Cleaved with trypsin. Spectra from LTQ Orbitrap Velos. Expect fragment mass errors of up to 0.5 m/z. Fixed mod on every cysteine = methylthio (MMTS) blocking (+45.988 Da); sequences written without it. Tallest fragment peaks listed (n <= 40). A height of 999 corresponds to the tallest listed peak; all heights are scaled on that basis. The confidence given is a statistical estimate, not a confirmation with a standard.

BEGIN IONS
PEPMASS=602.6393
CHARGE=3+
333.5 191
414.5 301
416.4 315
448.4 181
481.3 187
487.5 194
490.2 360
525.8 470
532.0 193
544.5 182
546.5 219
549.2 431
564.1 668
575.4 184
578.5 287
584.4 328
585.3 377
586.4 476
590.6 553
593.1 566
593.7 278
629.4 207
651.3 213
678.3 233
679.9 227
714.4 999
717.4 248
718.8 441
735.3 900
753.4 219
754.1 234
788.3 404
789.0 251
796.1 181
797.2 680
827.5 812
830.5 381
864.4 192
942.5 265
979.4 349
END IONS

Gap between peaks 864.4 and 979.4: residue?
The interval measures 115.0 and matches aspartate (D), residue mass 115.0.

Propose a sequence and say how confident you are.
{"VLGIM(ox)ALIDEGETDWK": "99%"}

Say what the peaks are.
414.5 (b8++); 481.3 (y8-H2O++); 490.2 (y8++); 546.5 (y9++); 549.2 (y4); 629.4 (b12++); 678.3 (y5); 679.9 (b13++); 714.4 (b7); 717.4 (y6-H2O); 735.3 (y6); 797.2 (y14++); 827.5 (b8); 830.5 (b15++); 864.4 (y7); 942.5 (b9); 979.4 (y8)

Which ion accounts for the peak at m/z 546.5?
m/z 546.5 = y9++; the last 9 residues (IDEGETDWK), charge 2+.